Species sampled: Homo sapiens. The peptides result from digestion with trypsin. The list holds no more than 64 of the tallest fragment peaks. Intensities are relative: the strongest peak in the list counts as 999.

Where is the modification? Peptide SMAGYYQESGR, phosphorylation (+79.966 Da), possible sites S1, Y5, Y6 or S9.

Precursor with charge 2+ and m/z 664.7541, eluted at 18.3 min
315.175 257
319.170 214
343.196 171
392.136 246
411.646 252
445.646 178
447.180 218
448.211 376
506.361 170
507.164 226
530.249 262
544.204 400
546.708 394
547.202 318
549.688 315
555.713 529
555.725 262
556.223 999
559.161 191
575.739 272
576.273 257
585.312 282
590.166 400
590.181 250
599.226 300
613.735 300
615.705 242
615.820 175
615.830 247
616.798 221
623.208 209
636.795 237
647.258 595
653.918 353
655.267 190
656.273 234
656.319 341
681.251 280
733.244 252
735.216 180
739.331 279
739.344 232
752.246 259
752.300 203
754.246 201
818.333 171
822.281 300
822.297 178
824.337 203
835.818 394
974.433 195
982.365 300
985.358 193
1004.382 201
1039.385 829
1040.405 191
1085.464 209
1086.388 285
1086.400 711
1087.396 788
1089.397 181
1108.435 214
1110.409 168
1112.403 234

The observation of b5 at 590.166 and y6 at 739.331 is consistent with Y5 and inconsistent with Y6. The site that agrees with y9^2+ at 555.713, y7 at 982.365 and y8 at 1039.385 is Y5 and not S1. Placement on Y5 fits y4 at 448.211, b5 at 590.166 and y6 at 739.331; placement on S9 does not. Site = Y5; peptide = SMAGY[+79.9663]YQESGR.

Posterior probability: 99%
Interpreted peaks: y3 = 319.170, y4 = 448.211, y9-18^2+ = 546.708, y9-17^2+ = 547.202, y9^2+ = 555.713, y5 = 576.273, b5 = 590.166, b6-18 = 735.216, y6 = 739.331, y7 = 982.365, y8 = 1039.385, y9 = 1110.409